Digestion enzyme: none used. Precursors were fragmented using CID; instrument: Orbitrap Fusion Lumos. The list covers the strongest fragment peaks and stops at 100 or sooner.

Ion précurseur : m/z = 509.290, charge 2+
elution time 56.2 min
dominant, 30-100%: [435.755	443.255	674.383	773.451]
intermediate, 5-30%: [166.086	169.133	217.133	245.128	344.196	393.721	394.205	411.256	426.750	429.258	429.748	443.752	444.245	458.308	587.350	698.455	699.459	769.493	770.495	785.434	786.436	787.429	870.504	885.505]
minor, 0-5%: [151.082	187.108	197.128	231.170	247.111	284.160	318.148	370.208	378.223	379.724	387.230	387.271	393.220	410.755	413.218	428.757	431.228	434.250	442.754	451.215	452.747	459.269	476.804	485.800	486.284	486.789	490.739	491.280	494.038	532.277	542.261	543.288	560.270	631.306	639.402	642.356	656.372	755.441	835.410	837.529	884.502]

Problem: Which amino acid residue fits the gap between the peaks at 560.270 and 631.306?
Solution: A difference of 71.036 is observed; it matches alanine (A), residue mass 71.037.

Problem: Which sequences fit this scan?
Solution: FPVSEARVL - 99%

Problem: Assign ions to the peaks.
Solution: 231.170 is y(2) | 387.271 is y(3) | 458.308 is y(4) | 587.350 is y(5) | 674.383 is y(6) | 773.451 is y(7) | 387.230 is y(7)^2 | 870.504 is y(8) | 435.755 is y(8)^2 | 245.128 is b(2) | 344.196 is b(3) | 431.228 is b(4) | 560.270 is b(5) | 631.306 is b(6) | 394.205 is b(7)^2 | 656.372 is y(6)-H2O | 755.441 is y(7)-H2O | 378.223 is y(7)-H2O^2 | 426.750 is y(8)-H2O^2 | 413.218 is b(4)-H2O | 542.261 is b(5)-H2O | 217.133 is a(2) | 532.277 is a(5) | 169.133 is int PV-CO | 187.108 is int VS | 197.128 is int PV | 284.160 is int PVS
Probably co-isolated: VM[+15.9949]APRTVLL [z=2] - 247.111 is b(2) | 318.148 is b(3) | 698.455 is y(6) | 769.493 is y(7) | 884.502 is b(8)